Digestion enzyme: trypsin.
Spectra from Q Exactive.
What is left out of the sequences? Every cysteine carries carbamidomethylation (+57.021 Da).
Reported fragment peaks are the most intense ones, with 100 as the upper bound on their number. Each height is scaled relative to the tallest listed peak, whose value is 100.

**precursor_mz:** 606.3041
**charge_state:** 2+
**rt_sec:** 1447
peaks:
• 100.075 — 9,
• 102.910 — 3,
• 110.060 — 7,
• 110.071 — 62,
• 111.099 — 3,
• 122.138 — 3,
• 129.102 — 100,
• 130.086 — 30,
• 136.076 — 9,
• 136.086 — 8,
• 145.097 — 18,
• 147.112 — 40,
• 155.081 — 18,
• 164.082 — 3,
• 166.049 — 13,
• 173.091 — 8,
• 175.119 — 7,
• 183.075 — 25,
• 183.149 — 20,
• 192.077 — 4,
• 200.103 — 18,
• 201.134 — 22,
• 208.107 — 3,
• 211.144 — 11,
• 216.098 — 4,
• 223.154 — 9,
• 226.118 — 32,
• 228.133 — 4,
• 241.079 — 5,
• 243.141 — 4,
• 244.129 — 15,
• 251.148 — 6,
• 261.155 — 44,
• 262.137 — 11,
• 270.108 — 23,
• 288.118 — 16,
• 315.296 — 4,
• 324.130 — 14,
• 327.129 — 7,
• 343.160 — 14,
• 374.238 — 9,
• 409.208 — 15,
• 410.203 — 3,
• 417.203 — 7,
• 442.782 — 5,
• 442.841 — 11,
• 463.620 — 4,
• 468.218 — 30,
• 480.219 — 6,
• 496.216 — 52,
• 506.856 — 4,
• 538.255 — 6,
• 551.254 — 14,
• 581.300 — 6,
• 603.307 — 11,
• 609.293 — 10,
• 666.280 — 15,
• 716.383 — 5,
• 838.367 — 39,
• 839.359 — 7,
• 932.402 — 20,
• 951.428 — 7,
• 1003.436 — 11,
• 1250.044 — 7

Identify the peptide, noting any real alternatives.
{"ATDAHINDINK": 0.99}

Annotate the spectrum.
110.071  H immonium
129.102  y1-H2O
130.086  y1-NH3
145.097  a2
147.112  y1
155.081  b2-H2O
173.091  b2
223.154  int. HI-CO
228.133  int. IN
244.129  y2-NH3
251.148  int. HI
261.155  y2
270.108  b3-H2O
288.118  b3
324.130  int. DAH
343.160  int. IND
374.238  y3
468.218  a5
480.219  int. HIND
496.216  b5
581.300  a6
603.307  y5
609.293  b6
716.383  y6
838.367  b8

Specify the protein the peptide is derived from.
Ribosome-recycling factor (frr, A0AA87TEF2, Treponema medium), residues 162 to 172.

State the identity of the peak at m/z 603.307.
m/z 603.307 is y5: the last 5 residues (NDINK), charge 1+.

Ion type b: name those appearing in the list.
b2, b3, b5, b6 and b8.

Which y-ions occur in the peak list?
y1, y2, y3, y5 and y6.